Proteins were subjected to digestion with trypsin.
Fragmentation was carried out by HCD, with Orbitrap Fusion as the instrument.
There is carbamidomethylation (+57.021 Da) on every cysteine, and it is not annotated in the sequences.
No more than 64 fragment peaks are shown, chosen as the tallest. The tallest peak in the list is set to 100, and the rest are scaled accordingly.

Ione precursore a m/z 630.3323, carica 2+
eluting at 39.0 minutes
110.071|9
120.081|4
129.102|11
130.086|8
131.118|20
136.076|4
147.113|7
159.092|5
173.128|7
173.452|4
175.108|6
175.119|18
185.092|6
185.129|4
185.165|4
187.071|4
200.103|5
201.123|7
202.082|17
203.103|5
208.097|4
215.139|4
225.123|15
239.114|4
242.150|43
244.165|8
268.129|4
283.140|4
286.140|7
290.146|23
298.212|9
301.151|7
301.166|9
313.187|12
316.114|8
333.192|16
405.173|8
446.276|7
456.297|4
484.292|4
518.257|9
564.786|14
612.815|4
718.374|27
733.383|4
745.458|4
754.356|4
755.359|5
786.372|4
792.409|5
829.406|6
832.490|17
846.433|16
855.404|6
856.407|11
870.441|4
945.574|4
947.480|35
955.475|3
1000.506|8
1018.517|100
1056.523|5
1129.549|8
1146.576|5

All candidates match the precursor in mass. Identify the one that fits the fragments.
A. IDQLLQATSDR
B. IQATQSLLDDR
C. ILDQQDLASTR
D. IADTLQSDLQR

B.

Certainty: 0.99
Peak identities:
- 173.13: internal-SL-CO
- 175.12: y1
- 200.10: internal-QA
- 201.12: internal-SL
- 225.12: b2-NH3
- 242.15: b2
- 283.14: internal-QAT-H2O
- 290.15: y2
- 301.15: internal-QAT
- 313.19: b3
- 405.17: y3
- 518.26: y4
- 564.79: y10-H2O++
- 718.37: y6
- 829.41: y7-NH3
- 846.43: y7
- 947.48: y8
- 1000.51: y9-H2O
- 1018.52: y9
- 1129.55: y10-NH3
- 1146.58: y10